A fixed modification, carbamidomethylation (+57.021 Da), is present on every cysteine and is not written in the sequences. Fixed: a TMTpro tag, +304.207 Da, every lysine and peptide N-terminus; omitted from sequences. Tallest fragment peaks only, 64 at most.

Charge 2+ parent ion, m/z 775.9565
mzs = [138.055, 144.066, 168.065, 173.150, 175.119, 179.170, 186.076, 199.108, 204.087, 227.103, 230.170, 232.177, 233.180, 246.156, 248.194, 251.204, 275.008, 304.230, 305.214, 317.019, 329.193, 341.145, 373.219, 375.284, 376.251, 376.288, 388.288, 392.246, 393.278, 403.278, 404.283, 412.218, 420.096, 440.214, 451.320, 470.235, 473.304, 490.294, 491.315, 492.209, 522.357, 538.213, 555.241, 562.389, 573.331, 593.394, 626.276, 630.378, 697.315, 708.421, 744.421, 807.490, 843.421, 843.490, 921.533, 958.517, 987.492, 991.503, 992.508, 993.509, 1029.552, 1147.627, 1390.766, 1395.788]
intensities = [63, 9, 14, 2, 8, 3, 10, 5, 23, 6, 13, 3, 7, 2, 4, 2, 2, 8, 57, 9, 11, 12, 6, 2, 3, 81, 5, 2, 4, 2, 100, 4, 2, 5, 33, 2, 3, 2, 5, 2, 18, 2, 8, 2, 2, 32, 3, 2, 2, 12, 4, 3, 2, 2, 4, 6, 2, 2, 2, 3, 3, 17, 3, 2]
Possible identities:
1. VPENVDAAK | 99%
Calculated mass: 1549.8961 Da
Precursor error: +1.5 ppm
Intensity explained: 61%
Cleavages seen: 7 of 8
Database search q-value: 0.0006
Protein match: NBAS subunit of NRZ tethering complex (Nbas, F1M0U5)
Protein positions: 626-634
Measured neutral mass: 1549.898 Da
Matched peaks:
m/z 404.283: b1
m/z 376.288: a1
m/z 305.214: cleaved tag
m/z 451.320: y1
m/z 593.394: y3
m/z 522.357: y2
m/z 1147.627: y8
m/z 708.421: y4
m/z 341.145: int PEN
m/z 555.241: int PENVD
m/z 227.103: int PE
m/z 958.517: b6
m/z 440.214: int PENV
m/z 199.108: int PE-CO
m/z 921.533: y6
m/z 744.421: b4
m/z 807.490: y5
m/z 626.276: int PENVDA
m/z 1029.552: b7
m/z 843.490: b5
m/z 630.378: b3

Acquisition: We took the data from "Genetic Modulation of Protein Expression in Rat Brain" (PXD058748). The origin of the sample is Rattus norvegicus. Sample conditions: material: whole brain. Cleaved with trypsin. Mass spectrometer: Orbitrap Fusion. Fragmentation method: HCD.